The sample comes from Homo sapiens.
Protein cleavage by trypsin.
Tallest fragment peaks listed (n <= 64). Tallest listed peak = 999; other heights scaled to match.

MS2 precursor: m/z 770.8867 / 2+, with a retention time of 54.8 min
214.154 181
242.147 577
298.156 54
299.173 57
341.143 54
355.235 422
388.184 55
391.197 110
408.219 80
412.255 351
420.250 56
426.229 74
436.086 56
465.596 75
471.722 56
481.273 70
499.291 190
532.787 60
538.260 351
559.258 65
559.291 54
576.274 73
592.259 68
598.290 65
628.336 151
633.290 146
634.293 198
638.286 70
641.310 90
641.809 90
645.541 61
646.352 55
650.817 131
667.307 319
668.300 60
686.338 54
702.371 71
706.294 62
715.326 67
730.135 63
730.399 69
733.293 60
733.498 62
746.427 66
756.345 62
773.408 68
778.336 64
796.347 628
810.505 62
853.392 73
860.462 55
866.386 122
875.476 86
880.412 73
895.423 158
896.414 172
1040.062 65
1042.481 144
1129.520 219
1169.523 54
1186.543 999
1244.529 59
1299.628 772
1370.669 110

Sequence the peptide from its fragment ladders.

The precursor is at m/z 770.8867, its charge is 2+, and its neutral mass is 1539.759 Da.

Start at 19.018 (water plus a proton) and follow the y series from the C-terminus:
y? 538.260: +519.242 = residues left unassigned
y? 667.307: +129.047 = E
y? 796.347: +129.040 = E
y? 895.423: +99.076 = V
y? 1042.481: +147.058 = F
y? 1129.520: +87.039 = S
y? 1186.543: +57.023 = G
y? 1299.628: +113.085 = L/I
y? 1370.669: +71.041 = A
Difference between MH+ and the last y ion: 170.10 = L/I with the terminal +57.02

With a proton (1.007) as the starting point, the b ladder from the N-terminus reads:
b2 242.147: +241.140 = a mass that would fit L/I + Q
b3 355.235: +113.088 = L/I
b4 412.255: +57.020 = G
b5 499.291: +87.036 = S
b6 646.352: +147.061 = F

Partial sequence: [+57.0215]-LALGSFVEE{519.242}. I and L are not distinguished.

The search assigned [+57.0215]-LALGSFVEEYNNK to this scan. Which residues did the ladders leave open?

519.242 Da is YNNK, whose residues add up to 519.244.
Peptide mass: 1539.757 Da (calculated).

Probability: 0.90
Peak annotations: 538.260 = y4, 667.307 = y5, 796.347 = y6, 895.423 = y7, 1042.481 = y8, 1129.520 = y9, 1186.543 = y10, 1299.628 = y11, 1370.669 = y12, 242.147 = b2, 355.235 = b3, 412.255 = b4, 499.291 = b5, 646.352 = b6, 778.336 = y6-H2O, 1169.523 = y10-NH3, 641.310 = y11-H2O^2, 641.809 = y11-NH3^2, 481.273 = b5-H2O, 628.336 = b6-H2O, 214.154 = a2, 391.197 = int(GSFV)